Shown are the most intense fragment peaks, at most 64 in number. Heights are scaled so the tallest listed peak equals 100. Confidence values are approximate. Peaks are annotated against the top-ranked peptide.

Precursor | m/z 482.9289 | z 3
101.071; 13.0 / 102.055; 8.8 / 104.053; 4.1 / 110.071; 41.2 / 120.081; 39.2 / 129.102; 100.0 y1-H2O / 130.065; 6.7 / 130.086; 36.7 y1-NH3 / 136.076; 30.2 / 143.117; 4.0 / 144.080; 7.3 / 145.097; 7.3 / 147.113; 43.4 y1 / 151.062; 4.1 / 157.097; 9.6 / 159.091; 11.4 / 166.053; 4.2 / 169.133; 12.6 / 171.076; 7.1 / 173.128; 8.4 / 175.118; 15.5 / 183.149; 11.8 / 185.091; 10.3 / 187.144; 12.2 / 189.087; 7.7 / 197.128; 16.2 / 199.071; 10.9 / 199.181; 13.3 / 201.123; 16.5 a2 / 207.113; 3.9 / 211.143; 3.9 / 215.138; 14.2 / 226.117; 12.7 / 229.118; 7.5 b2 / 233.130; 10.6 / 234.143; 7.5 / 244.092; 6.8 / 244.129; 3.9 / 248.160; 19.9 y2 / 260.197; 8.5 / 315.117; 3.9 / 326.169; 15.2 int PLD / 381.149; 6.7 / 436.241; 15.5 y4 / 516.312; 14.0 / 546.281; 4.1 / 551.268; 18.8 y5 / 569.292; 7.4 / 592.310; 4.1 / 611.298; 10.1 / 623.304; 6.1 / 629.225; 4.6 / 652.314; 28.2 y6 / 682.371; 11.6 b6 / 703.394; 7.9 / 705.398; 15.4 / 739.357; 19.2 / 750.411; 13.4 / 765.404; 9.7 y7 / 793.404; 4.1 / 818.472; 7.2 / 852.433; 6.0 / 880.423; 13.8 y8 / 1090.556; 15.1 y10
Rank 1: LDKPLDLTDSTTK - 99%
Modifications: none
Calculated monoisotopic mass: 1445.7613 Da
Precursor error: +2.4 ppm
Backbone bonds with an ion: 9 of 12
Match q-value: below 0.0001

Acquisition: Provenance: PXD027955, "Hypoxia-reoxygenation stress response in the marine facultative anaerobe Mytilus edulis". organism=Mytilus edulis. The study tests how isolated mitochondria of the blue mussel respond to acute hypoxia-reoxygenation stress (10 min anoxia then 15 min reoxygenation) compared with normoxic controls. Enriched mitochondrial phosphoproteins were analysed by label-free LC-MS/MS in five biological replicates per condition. Sample details: material: digestive gland mitochondria; extract: phosphoprotein enrichment; treatment: hypoxia-reoxygenation (10 min anoxia, 15 min reoxygenation). The protease used was trypsin. Instrument used: Q Exactive.